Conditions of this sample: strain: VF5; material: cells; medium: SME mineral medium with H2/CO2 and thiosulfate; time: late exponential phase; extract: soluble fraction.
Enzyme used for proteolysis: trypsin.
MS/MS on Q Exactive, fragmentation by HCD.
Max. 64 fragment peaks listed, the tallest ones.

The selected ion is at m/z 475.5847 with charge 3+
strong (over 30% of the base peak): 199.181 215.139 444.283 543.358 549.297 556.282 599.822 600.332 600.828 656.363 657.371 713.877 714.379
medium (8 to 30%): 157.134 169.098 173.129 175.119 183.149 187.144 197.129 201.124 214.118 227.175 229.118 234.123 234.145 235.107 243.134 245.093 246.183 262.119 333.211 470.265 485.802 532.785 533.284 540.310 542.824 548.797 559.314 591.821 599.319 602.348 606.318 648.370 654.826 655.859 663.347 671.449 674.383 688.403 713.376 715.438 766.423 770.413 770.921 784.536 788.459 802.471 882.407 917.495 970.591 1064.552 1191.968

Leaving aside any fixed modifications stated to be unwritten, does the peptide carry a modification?
No modifications to list.

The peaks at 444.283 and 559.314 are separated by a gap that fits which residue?
The spacing comes out at 115.031. That corresponds to aspartate (D), residue mass 115.027.

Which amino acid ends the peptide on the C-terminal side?
It is lysine (K).

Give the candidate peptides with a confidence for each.
1. VNFFETKDPLSK (prob. 0.99)

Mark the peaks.
y4 444.283, y2 234.145, y8 917.495, y10++ 606.318, y9 1064.552, b2 214.118, y7 788.459, y11++ 663.347, y11-NH3++ 654.826, y9++ isotope 533.284, y5 559.314, y9++ 532.785

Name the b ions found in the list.
b2.

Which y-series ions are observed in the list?
y2, y4, y5, y7, y8, y9, y10 and y11.

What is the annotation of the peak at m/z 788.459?
The ion y7 gives the peak at m/z 788.459; it corresponds to the last 7 residues (TKDPLSK), charge 1+.

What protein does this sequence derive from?
Anthranilate synthase component 1 (trpE, O66849), residues 88 to 99.